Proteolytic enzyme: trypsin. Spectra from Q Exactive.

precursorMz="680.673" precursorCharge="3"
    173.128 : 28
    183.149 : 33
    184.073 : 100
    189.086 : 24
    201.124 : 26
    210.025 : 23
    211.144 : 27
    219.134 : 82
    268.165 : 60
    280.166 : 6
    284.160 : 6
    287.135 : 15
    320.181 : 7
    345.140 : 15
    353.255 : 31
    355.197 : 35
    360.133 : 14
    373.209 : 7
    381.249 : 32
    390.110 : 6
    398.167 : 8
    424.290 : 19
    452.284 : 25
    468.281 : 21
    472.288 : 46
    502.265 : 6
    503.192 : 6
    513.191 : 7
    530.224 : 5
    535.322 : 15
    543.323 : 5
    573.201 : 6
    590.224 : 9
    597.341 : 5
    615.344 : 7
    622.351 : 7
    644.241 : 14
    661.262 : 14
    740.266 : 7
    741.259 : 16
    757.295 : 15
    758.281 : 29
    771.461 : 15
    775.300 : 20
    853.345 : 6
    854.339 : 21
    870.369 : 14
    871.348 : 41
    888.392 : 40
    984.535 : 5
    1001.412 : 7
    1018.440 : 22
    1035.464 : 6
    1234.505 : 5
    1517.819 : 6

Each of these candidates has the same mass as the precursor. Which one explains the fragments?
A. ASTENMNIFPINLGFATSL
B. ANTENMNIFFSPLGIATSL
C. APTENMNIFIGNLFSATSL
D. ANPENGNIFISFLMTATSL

It's B: ANTENMNIFFSPLGIATSL. Matching b and y ions: 2 for A, 9 for B, 2 for C and 2 for D.

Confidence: firm
Fragment assignments:
mz,ion
219.134,y2
320.181,y3
771.461,y8
287.135,b3
530.224,b5
661.262,b6
775.300,b7
888.392,b8
1035.464,b9
201.124,y2-H2O
373.209,y4-H2O
398.167,b4-H2O
513.191,b5-NH3
644.241,b6-NH3
757.295,b7-H2O
758.281,b7-NH3
268.165,int. PLG
345.140,int. NTE
355.197,int. SPLG
360.133,int. NMN
381.249,int. PLGI
452.284,int. PLGIA